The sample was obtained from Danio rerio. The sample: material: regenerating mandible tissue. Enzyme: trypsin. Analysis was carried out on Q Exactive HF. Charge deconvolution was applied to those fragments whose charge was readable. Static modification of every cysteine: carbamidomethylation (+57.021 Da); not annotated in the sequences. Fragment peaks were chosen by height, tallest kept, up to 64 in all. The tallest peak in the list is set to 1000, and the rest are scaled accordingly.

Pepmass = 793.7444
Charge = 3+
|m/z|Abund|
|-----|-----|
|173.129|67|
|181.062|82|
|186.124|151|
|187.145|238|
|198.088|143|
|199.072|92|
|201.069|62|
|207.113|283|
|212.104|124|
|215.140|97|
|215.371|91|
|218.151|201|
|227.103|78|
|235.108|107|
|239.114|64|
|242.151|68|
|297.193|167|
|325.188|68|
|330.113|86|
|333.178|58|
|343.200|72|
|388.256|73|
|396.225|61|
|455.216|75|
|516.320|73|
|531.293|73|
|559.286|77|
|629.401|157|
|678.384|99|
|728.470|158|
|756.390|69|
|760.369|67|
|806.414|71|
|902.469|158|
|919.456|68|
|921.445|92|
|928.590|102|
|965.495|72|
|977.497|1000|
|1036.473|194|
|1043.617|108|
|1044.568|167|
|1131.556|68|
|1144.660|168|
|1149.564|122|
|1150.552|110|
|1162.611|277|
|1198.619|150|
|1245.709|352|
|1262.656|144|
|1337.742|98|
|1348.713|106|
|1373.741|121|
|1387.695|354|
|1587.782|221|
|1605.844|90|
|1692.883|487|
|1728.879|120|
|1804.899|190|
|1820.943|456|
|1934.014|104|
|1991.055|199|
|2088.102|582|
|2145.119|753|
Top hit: AYGPGLQSSGLSVGKPAEFTVDAK [confident]
Formula: C106H167N27O35 | Explained intensity: 54% | Cleavages seen: 12 of 23 | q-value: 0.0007 | Organism: Danio rerio | Precursor neutral mass: 2378.211 Da | Order taken from the database: A1-Y2, S9-L11, S12-V13, G14-K15, P16-V21, A23-K24
Annotation: 218.151 y2, 333.178 y3, 977.497 y9, 1162.611 y11, 1348.713 y13, 1605.844 y16, 1692.883 y17, 1820.943 y18, 1934.014 y19, 1991.055 y20, 2088.102 y21, 2145.119 y22, 235.108 b2, 559.286 b6, 902.469 y18-NH3++, 965.495 b20-H2O++, 207.113 a2, 531.293 a6, 186.124 int GK, 212.104 int GPG, 242.151 int LQ, 297.193 int KPA, 325.188 int GPGL, 396.225 int PGLQ